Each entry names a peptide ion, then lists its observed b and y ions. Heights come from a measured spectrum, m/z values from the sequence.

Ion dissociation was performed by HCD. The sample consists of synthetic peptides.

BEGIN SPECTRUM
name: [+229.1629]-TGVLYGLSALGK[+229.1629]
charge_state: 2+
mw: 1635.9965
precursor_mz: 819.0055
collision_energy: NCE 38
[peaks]
331.218 28 b1
376.276 29 y1
388.239 46 b2
433.297 65 y2
487.308 100 b3
546.381 35 y3
600.392 75 b4
617.418 26 y4
704.450 45 y5
763.455 35 b5
817.534 15 y6
820.477 39 b6
874.556 52 y7
933.561 22 b7
1020.593 21 b8
1037.619 39 y8
1091.630 14 b9
1150.703 23 y9
1204.714 11 b10
1249.772 3 y10
1261.735 4 b11
1306.793 11 y11
END SPECTRUM

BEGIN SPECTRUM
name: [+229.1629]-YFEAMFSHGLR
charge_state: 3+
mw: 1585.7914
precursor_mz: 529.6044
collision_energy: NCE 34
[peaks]
175.119 15 y1
241.645 35 y4^2+
285.161 18 y5^2+
288.203 3 y2
345.224 37 y3
358.696 15 y6^2+
393.234 16 b1
424.216 8 y7^2+
459.734 5 y8^2+
482.283 51 y4
540.302 25 b2
569.315 75 y5
597.790 2 y10^2+
621.794 2 b8^2+
650.305 2 b9^2+
669.345 61 b3
716.384 55 y6
740.382 100 b4
847.424 13 y7
871.422 52 b5
918.461 6 y8
1018.491 7 b6
1047.504 1 y9
1105.523 6 b7
1194.572 1 y10
END SPECTRUM

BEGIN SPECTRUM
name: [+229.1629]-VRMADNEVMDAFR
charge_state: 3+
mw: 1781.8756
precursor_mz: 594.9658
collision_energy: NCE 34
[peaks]
175.119 32 y1
393.224 58 y3
401.726 100 b5^2+
458.747 11 b6^2+
508.251 16 y4
523.269 37 b7^2+
572.803 26 b8^2+
638.323 5 b9^2+
639.292 32 y5
695.836 79 b10^2+
731.355 16 b11^2+
738.360 11 y6
804.889 5 b12^2+
981.446 16 y8
END SPECTRUM

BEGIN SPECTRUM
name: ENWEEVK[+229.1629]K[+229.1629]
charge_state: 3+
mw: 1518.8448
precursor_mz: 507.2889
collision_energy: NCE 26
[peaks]
244.093 16 b2
367.270 59 y2^2+
376.276 17 y1
416.805 56 y3^2+
430.172 3 b3
481.326 100 y4^2+
545.847 86 y5^2+
559.215 2 b4
638.887 56 y6^2+
688.257 1 b5
695.908 2 y7^2+
END SPECTRUM

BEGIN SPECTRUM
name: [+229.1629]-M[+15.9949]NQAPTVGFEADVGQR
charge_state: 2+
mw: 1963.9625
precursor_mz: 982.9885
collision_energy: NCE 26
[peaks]
175.119 12 y1
459.267 100 y4
619.307 12 b3
645.331 12 y6
690.344 38 b4
978.464 25 y9
987.513 12 b7
1275.633 50 y12
1346.670 12 y13
1506.710 25 b12
END SPECTRUM

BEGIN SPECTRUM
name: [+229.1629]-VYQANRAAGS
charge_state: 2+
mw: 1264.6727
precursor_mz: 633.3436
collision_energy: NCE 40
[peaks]
106.050 8 y1
163.071 14 y2
329.239 100 b1
481.274 40 b6^2+
492.302 57 b2
516.793 9 b7^2+
552.312 13 b8^2+
575.290 13 y6
580.822 13 b9^2+
620.361 87 b3
646.327 12 y7
691.398 45 b4
774.385 20 y8
805.441 32 b5
937.449 75 y9
END SPECTRUM

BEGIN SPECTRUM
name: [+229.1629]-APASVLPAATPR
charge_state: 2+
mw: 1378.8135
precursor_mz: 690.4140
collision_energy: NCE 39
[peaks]
175.119 8 y1
272.172 18 y2
301.207 100 b1
373.219 3 y3
398.260 4 b2
444.257 3 y4
469.297 8 b3
515.294 1 y5
556.329 15 b4
612.346 24 y6
655.398 28 b5
725.430 9 y7
768.482 31 b6
824.499 4 y8
911.531 7 y9
936.572 3 b8
982.568 5 y10
1007.609 3 b9
1079.621 63 y11
1108.656 2 b10
END SPECTRUM

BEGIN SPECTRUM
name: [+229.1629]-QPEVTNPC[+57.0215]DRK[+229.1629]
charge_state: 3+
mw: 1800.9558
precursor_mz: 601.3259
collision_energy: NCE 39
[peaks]
266.692 32 y2^2+
324.206 3 y3^2+
358.229 71 b1
376.276 10 y1
452.747 11 y5^2+
509.769 4 y6^2+
532.377 9 y2
560.293 4 y7^2+
584.324 16 b3
609.827 14 y8^2+
674.348 4 y9^2+
683.393 8 b4
713.851 3 b10^2+
722.874 100 y10^2+
784.440 5 b5
898.483 7 b6
904.487 4 y5
1018.530 2 y6
1119.578 2 y7
1270.594 2 b9
1444.742 2 y10
END SPECTRUM

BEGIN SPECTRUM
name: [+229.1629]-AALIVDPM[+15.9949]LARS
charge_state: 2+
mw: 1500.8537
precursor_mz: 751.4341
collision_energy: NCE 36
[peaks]
301.207 19 b1
333.188 1 y3
372.244 25 b2
446.272 3 y4
485.328 36 b3
598.413 28 b4
690.360 46 y6
697.481 12 b5
698.913 3 b11^2+
812.508 100 b6
904.456 1 y8
END SPECTRUM

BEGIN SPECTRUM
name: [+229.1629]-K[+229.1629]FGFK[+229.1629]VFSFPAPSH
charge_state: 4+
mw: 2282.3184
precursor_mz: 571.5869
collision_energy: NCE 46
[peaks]
156.077 100 y1
243.109 21 y2
294.218 4 b1^2+
340.162 18 y3
367.752 3 b2^2+
396.263 4 b3^2+
411.199 2 y4
432.620 16 b5^3+
465.642 20 b6^3+
469.797 3 b4^2+
508.251 2 y5
514.665 36 b7^3+
543.676 45 b8^3+
587.428 6 b1
592.699 10 b9^3+
648.426 11 b5^2+
697.960 9 b6^2+
734.497 2 b2
771.494 10 b7^2+
791.518 1 b3
815.010 16 b8^2+
888.544 4 b9^2+
938.586 2 b4
END SPECTRUM